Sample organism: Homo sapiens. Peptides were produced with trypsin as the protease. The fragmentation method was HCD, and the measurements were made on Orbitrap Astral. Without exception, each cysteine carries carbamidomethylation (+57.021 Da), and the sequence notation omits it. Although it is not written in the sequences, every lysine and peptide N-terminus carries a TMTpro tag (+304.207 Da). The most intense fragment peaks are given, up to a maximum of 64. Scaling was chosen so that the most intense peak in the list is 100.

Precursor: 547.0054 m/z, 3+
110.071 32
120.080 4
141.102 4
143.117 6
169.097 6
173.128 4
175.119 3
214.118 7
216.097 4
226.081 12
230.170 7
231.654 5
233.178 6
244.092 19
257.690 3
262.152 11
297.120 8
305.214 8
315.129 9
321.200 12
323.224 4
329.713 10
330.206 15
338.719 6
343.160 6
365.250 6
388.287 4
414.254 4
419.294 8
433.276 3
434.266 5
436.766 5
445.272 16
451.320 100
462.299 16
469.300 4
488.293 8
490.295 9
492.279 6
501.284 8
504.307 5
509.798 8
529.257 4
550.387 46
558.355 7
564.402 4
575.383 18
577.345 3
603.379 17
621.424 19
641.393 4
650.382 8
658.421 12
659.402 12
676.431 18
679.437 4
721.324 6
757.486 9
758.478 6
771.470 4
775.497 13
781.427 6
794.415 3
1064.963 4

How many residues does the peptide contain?
The peptide has 9 residues.

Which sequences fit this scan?
R(cit)LTVNEAVK
Assignment confidence: 90%

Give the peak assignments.
451.320 y1
550.387 y2
621.424 y3
462.299 b1
231.654 b1²⁺
575.383 b2
676.431 b3
338.719 b3²⁺
775.497 b4
445.272 b5²⁺
509.798 b6²⁺
558.355 b2-NH3
658.421 b3-H2O
659.402 b3-NH3
329.713 b3-H2O²⁺
330.206 b3-NH3²⁺
757.486 b4-H2O
758.478 b4-NH3
436.766 b5-NH3²⁺
501.284 b6-NH3²⁺
214.118 internal-VN
216.097 internal-NE-CO
226.081 internal-NE-H2O
244.092 internal-NE
297.120 internal-NEA-H2O
315.129 internal-NEA
343.160 internal-VNE
305.214 tag ion

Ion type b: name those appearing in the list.
b1, b2, b3, b4, b5 and b6.